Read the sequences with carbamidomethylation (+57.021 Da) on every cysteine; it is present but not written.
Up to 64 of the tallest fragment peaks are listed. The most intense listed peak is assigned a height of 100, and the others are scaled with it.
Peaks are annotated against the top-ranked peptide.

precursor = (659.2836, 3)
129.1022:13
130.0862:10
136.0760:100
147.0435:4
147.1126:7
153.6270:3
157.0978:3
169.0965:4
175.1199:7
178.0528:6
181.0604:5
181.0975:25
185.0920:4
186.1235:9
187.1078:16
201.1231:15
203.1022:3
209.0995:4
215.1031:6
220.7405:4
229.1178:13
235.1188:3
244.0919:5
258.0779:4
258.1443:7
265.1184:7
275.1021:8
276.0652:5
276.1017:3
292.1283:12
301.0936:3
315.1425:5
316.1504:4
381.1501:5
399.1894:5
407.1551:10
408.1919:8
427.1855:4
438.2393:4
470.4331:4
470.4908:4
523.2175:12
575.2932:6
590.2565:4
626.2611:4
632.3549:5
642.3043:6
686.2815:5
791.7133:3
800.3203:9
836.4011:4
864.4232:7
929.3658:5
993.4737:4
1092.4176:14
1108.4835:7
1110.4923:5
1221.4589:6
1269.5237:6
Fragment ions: 129.1022 [y1-H2O]; 130.0862 [y1-NH3]; 136.0760 [imm(Y)]; 147.1126 [y1]; 258.1443 [y2-NH3]; 275.1021 [b2-NH3]; 292.1283 [b2]; 316.1504 [int. DVT]; 407.1551 [b3]; 438.2393 [y3]; 575.2932 [y4]; 626.2611 [y10-NH3^2]; 864.4232 [y7]; 993.4737 [y8]; 1108.4835 [y9]
Possible peptides: {"YQDVTTCDESTTHYQK": 0.99}
Mods: only the fixed ones; Formula: C82H122N22O33S; Error: +1.2 ppm; Matched intensity: 42%; Cleavages seen: 8 of 15; Order not fixed by the main ion series: Y1-Q2, V4-C7, S10-T12, Y14-Q15

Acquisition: Conditions of this sample: organism: Clostridium kluyveri-dominated enrichment culture; material: cell pellet; medium: mineral medium. Peptides were produced with trypsin as the protease. MS/MS on Q Exactive, fragmentation by HCD.